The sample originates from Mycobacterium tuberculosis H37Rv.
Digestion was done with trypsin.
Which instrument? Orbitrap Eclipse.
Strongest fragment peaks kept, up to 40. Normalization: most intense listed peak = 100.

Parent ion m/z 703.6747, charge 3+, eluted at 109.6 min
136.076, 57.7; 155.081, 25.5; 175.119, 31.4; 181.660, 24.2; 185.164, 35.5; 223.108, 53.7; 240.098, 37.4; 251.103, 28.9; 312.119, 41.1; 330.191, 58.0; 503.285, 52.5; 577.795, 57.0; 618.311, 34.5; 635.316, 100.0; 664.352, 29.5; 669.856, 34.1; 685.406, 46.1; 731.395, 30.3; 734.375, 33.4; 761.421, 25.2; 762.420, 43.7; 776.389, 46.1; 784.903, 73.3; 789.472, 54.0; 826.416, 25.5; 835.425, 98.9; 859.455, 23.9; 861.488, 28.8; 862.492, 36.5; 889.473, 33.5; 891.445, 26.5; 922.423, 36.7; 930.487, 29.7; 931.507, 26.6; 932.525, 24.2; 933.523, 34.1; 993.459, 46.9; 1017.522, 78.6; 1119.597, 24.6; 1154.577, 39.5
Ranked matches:
1) (-17.03)-QAEQTTEALHSAQLDLNEK, probability 99%
PTMs: cyclisation to pyroglutamate on the N-terminus | Chemical formula: C88H141N25O35 | Error: +0.0 ppm | Share of listed intensity explained: 43% | Cleavages seen: 12 of 18 | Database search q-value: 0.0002 | Taxon: Mycobacterium tuberculosis | Order not fixed by the main ion series: Q1-E3, A8-L9, L16-K19
Explained peaks:
503.285,y4
618.311,y5
731.395,y6
859.455,y7
930.487,y8
1017.522,y9
1154.577,y10
577.795,y10++
669.856,y12++
734.375,y13++
784.903,y14++
835.425,y15++
312.119,b3
776.389,y14-NH3++
826.416,y15-H2O++
155.081,a2